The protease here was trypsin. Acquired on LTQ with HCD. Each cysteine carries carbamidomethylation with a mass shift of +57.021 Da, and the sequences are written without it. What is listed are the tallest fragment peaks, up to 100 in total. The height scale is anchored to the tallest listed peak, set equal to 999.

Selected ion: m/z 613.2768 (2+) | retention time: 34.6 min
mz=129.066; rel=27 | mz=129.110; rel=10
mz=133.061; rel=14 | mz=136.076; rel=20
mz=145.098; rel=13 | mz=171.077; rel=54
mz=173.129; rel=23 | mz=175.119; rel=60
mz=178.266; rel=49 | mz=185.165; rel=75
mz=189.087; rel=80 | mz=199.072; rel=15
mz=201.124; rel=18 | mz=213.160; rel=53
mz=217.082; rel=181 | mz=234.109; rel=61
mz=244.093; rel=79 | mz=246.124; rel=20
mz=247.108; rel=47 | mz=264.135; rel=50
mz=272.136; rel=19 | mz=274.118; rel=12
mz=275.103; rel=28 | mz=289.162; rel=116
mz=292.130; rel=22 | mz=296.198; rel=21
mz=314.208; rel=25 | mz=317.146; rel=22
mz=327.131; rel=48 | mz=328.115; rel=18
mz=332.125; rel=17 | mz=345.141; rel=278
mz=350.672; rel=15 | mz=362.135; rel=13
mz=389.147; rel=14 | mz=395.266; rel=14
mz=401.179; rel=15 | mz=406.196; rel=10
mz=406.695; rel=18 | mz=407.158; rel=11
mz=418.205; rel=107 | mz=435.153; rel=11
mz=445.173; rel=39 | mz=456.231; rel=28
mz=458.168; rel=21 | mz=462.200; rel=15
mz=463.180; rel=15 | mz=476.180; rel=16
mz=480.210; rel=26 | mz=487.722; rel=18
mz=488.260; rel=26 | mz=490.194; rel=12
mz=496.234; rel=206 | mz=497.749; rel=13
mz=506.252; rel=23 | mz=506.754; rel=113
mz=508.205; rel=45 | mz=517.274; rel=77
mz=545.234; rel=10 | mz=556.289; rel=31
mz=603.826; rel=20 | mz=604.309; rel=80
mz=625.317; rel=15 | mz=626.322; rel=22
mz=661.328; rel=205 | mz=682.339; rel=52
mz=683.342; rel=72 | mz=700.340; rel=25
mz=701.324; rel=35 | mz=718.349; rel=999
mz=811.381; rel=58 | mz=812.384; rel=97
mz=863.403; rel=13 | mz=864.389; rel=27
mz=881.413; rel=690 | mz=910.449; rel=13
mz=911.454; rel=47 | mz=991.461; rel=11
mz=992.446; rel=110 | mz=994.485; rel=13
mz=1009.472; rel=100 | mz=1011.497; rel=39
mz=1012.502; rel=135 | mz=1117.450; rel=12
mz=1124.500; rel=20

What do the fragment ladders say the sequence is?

The neutral mass calculated from the precursor m/z 613.2768 and charge 2+ is 1224.539 Da.

The y series is read from the C-terminus and starts from water plus a proton (19.018):
y1 175.119: +156.101 = R
y2 289.162: +114.043 = N
y3 418.205: +129.043 = E
y4 517.274: +99.069 = V
y5 604.309: +87.035 = S
y6 661.328: +57.019 = G
y7 718.349: +57.021 = G
y8 881.413: +163.064 = Y
y9 1009.472: +128.059 = Q
y10 1124.500: +115.028 = D
Final y -> MH+: 101.05 = T

In the b series, reading runs from the N-terminus and begins at a proton (1.007):
b2 217.082: +216.075 = tentatively D + T, or E + S, order unknown
b3 345.141: +128.059 = Q
b4 508.205: +163.064 = Y

The peptide matched here is TDQYGGSVENR; its mass is calculated as 1224.537 Da.

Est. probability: 99%
Peak identities: immonium Y 136.076, y1 175.119, a2 189.087, b2-H2O 199.072, b2 217.082, int. DQ 244.093, int. QY-CO 264.135, y2-NH3 272.136, y2 289.162, int. QY 292.130, a3 317.146, b3-H2O 327.131, b3-NH3 328.115, b3 345.141, y7-H2O^2 350.672, y3-NH3 401.179, int. DQY 407.158, y3 418.205, a4 480.210, b4-H2O 490.194, y9-H2O^2 496.234, b4 508.205, y4 517.274, y5 604.309, y6 661.328, y7-H2O 700.340, y7-NH3 701.324, y7 718.349, y8-H2O 863.403, y8-NH3 864.389, y8 881.413, y9-H2O 991.461, y9-NH3 992.446, y9 1009.472, y10 1124.500
Apparently also in the isolation window: LVTVEGHGNAAR, charge 2, m/z 612.33; its peaks: b2 213.160, b3 314.208, y5 488.260, y6 625.317, y7 682.339, y8 811.381, y9 910.449, y10 1011.497